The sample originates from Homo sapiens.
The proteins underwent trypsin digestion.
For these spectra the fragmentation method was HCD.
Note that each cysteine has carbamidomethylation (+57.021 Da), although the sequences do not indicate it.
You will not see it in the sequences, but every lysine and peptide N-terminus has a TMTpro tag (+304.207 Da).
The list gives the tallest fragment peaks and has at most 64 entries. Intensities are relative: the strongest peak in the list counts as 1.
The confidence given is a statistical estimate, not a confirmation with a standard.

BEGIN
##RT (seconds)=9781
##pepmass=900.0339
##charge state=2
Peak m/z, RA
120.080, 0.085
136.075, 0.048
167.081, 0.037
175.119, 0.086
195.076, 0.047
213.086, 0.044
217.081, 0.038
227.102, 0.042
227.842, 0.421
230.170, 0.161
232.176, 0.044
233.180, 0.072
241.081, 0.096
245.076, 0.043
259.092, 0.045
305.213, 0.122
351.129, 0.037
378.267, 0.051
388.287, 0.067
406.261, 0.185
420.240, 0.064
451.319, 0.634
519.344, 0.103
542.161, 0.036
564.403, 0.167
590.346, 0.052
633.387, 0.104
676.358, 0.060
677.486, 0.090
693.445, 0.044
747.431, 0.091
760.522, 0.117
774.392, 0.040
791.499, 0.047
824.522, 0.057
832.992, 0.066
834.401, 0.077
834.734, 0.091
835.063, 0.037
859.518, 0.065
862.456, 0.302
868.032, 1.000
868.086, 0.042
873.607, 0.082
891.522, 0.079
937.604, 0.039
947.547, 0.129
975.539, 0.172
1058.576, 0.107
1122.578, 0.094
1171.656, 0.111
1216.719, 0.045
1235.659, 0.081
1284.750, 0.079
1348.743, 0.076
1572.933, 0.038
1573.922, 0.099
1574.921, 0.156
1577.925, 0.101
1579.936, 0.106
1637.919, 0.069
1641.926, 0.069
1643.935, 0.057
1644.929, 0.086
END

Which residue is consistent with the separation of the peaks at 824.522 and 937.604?
The gap amounts to 113.082; the matching residue is leucine or isoleucine (L/I) at residue mass 113.084.

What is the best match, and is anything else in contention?
TLNNDIM(+15.99)LIK, probability 99%

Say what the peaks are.
mz,ion
305.213,cleaved tag
378.267,a1
406.261,b1
451.319,y1
519.344,b2
564.403,y2
633.387,b3
677.486,y3
747.431,b4
760.522,y4-64
824.522,y4
862.456,b5
868.032,precursor-64^2
873.607,y5-64
891.522,precursor-17^2
937.604,y5
947.547,a6
975.539,b6
1058.576,b7-64
1122.578,b7
1171.656,b8-64
1216.719,y8-64
1235.659,b8
1284.750,b9-64
1348.743,b9

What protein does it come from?
Serine protease 1 (PRSS1, P07477), residues 103 to 112 (shared; other genes: 1).

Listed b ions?
b1, b2, b3, b4, b5, b6, b7, b8 and b9.

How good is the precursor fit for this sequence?
Referenced to the computed m/z of 900.0333, the error is +0.7 ppm.